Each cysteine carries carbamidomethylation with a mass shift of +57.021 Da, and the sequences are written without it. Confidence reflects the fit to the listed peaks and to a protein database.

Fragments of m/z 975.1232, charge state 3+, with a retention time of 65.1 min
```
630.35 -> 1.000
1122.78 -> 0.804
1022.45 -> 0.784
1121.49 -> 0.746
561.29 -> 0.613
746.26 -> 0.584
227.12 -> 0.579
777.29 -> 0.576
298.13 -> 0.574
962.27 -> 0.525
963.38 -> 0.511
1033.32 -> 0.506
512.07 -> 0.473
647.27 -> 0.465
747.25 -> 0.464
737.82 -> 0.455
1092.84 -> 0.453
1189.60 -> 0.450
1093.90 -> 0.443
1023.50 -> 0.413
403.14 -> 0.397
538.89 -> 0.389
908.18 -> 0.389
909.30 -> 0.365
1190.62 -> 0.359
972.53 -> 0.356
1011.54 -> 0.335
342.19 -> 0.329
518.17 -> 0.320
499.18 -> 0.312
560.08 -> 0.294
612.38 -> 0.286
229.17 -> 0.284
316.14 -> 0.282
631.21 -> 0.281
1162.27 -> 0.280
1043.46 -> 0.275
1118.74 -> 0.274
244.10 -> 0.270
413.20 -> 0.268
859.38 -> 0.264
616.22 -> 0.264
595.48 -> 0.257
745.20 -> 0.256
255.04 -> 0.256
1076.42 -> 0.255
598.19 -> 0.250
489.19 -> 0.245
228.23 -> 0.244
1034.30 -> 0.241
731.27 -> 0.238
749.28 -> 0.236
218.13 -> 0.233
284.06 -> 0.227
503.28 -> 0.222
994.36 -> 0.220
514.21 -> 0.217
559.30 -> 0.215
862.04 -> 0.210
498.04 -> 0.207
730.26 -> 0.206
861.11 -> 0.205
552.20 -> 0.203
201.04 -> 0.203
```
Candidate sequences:
- NRLDMFMNVIDSLDPEATDVEDIDR | 0.99
Elemental formula: C122H195N33O46S2; Precursor error: +3.5 ppm; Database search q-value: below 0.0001; Protein's organism: Bacillus subtilis; Precursor neutral mass: 2922.348 Da
Matched peaks:
```
630.35 -> 1.000 "b5 or y11²⁺"
1122.78 -> 0.804 "n/a"
1022.45 -> 0.784 "b8"
1121.49 -> 0.746 "b9"
561.29 -> 0.613 "b9²⁺"
746.26 -> 0.584 "y6"
227.12 -> 0.579 "n/a"
777.29 -> 0.576 "b6"
298.13 -> 0.574 "n/a"
962.27 -> 0.525 "y8"
963.38 -> 0.511 "n/a"
1033.32 -> 0.506 "y9"
512.07 -> 0.473 "n/a"
647.27 -> 0.465 "y5"
747.25 -> 0.464 "n/a"
737.82 -> 0.455 "n/a"
1092.84 -> 0.453 "n/a"
1189.60 -> 0.450 "n/a"
1093.90 -> 0.443 "n/a"
1023.50 -> 0.413 "b8+i"
403.14 -> 0.397 "y3"
538.89 -> 0.389 "n/a"
908.18 -> 0.389 "b7"
909.30 -> 0.365 "n/a"
1190.62 -> 0.359 "n/a"
972.53 -> 0.356 "n/a"
1011.54 -> 0.335 "n/a"
342.19 -> 0.329 "n/a"
518.17 -> 0.320 "y4"
499.18 -> 0.312 "b4"
560.08 -> 0.294 "n/a"
612.38 -> 0.286 "n/a"
229.17 -> 0.284 "n/a"
316.14 -> 0.282 "n/a"
631.21 -> 0.281 "n/a"
1162.27 -> 0.280 "y10"
1043.46 -> 0.275 "n/a"
1118.74 -> 0.274 "n/a"
244.10 -> 0.270 "n/a"
413.20 -> 0.268 "n/a"
859.38 -> 0.264 "n/a"
616.22 -> 0.264 "n/a"
595.48 -> 0.257 "n/a"
745.20 -> 0.256 "n/a"
255.04 -> 0.256 "n/a"
1076.42 -> 0.255 "n/a"
598.19 -> 0.250 "n/a"
489.19 -> 0.245 "n/a"
228.23 -> 0.244 "n/a"
1034.30 -> 0.241 "y9+i"
731.27 -> 0.238 "n/a"
749.28 -> 0.236 "a6"
218.13 -> 0.233 "n/a"
284.06 -> 0.227 "n/a"
503.28 -> 0.222 "n/a"
994.36 -> 0.220 "a8"
514.21 -> 0.217 "n/a"
559.30 -> 0.215 "n/a"
862.04 -> 0.210 "n/a"
498.04 -> 0.207 "n/a"
730.26 -> 0.206 "n/a"
861.11 -> 0.205 "y7"
552.20 -> 0.203 "n/a"
201.04 -> 0.203 "n/a"
```

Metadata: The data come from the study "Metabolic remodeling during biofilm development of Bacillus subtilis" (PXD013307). The sample material stems from Bacillus subtilis subsp. subtilis NCIB 3610 = ATCC 6051 = DSM 10. Digestion: trypsin. The method of fragmentation was HCD. Fragment tolerance: 0.5 m/z.